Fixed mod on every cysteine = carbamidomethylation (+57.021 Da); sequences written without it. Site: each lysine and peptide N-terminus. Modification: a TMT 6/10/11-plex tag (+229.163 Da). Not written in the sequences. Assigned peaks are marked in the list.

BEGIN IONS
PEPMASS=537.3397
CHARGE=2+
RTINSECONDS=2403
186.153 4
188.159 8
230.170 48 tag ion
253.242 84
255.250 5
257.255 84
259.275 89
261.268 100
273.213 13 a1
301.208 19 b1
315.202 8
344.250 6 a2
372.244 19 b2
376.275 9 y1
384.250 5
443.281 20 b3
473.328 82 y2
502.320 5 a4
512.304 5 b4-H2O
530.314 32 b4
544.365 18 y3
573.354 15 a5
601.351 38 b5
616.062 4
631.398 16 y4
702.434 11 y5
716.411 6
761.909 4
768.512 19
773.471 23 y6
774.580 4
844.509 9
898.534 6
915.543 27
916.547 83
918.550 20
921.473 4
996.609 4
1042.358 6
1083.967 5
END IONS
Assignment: AAASAPK (99%)
Monoisotopic mass: 1072.6646 Da
Matched intensity: 39%
Cleavages seen: 6 of 6
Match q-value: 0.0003
Protein's organism: Mytilus galloprovincialis
Neutral mass: 1072.665 Da
Stretches of unproven order: none

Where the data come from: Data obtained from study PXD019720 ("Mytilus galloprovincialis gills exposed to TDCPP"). Sample species: Mytilus galloprovincialis. Sample conditions: run type: fraction series; material: gills; mixed conditions: control, solvent control (acetone) and TDCPP 10 µg/L at 7 and 28 days; extract: high pH reversed-phase peptide fraction; fraction: fraction 5. Peptides were produced with trypsin as the protease. Mass spectrometer: LTQ Orbitrap Elite.